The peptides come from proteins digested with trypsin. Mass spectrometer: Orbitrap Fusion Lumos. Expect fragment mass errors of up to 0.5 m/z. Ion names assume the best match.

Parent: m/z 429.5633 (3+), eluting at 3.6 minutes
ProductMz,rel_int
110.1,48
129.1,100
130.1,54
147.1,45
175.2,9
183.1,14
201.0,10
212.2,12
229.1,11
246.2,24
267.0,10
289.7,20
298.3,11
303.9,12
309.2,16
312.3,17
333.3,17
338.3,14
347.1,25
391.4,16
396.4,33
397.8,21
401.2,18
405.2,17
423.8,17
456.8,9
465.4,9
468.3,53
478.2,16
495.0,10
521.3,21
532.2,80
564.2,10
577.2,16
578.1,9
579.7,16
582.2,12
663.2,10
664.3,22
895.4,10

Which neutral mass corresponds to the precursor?
1285.668 Da; that is (m/z − 1.00728) times 3.

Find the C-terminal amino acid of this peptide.
Lysine (K)

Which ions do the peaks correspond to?
y(1) at 147.1, y(2) at 246.2, y(3) at 347.1, y(4) at 478.2, y(5) at 577.2, y(6) at 664.3, y(7)++ at 401.2, y(10)++ at 579.7, b(5)++ at 312.3, b(7)++ at 405.2, y(1)-H2O at 129.1, y(2)-NH3 at 229.1, y(8)-H2O++ at 456.8, b(4)-H2O at 468.3, b(7)-H2O++ at 396.4, b(9)++ or y(9)-H2O++ at 521.3, p-H2O+++ at 423.8, immonium H at 110.1

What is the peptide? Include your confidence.
KVEEHSVMTVK 99%

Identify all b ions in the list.
b5 and b7.

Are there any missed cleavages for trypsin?
Yes, 1; the enzyme did not cut after K1.